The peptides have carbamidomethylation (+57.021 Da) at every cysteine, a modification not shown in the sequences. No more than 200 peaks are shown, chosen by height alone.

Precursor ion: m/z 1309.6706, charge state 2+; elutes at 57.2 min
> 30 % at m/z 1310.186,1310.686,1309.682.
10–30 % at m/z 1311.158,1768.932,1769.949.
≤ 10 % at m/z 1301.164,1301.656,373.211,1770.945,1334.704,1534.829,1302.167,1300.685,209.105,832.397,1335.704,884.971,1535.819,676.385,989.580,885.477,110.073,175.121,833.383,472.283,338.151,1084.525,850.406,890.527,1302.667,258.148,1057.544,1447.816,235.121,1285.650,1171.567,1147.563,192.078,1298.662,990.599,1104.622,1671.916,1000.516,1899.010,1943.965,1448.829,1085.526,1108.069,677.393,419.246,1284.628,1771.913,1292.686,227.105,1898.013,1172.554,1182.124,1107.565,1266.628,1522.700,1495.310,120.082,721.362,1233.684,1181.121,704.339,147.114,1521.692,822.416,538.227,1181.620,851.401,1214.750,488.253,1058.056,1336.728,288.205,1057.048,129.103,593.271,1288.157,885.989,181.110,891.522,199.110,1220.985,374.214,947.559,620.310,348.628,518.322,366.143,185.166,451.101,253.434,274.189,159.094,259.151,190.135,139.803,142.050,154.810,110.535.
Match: SGLFTNTEPHSITEDVTISAVMLR
Match confidence: near certain
Mods: none; Monoisotopic mass: 2617.3058 Da; From protein: Nuclear pore complex protein Nup107 (NUP107, P57740); Protein positions: 119-142; Measured neutral mass: 2617.327 Da; Residues whose order the peaks leave open: S1-L3, T17-I18, S19-A20
Ions assigned: 110.07 imm. H, 120.08 imm. F, 175.12 y1, 199.11 int. EP-CO, 227.11 int. EP, 235.12 int. PH, 258.15 b3, 259.15 b3+i, 288.21 y2, 373.21 int. TISA, 374.21 int. TISA+i, 419.25 y3, 488.25 b5-H2O, 518.32 y4, 620.31 b6, 676.39 y6, 677.39 y6+i, 704.34 b7-NH3, 721.36 b7, 832.40 b8-H2O, 833.38 b8-NH3, 850.41 b8, 884.97 y16^2, 885.48 y16^2+i, 890.53 y8, 891.52 y8+i, 989.58 y9, 1057.05 y19^2, 1084.53 b10, 1085.53 b10+i, 1104.62 y10, 1107.57 y20^2, 1108.07 y20^2+i, 1171.57 b11, 1181.12 y21^2, 1181.62 y21^2+i, 1182.12 y21^2+2i, 1233.68 y11, 1266.63 b12-H2O, 1284.63 b12, 1300.69 precursor-H2O^2, 1301.16 precursor-NH3^2, 1301.66 precursor-NH3^2+i, 1302.17 precursor-NH3^2+2i, 1302.67 precursor-NH3^2+3i, 1334.70 y12, 1335.70 y12+i, 1447.82 y13, 1448.83 y13+i, 1534.83 y14, 1671.92 y15, 1768.93 y16, 1769.95 y16+i, 1770.95 y16+2i, 1898.01 y17, 1899.01 y17+i

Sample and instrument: The sample comes from Homo sapiens. Protein cleavage by trypsin. These are HCD spectra.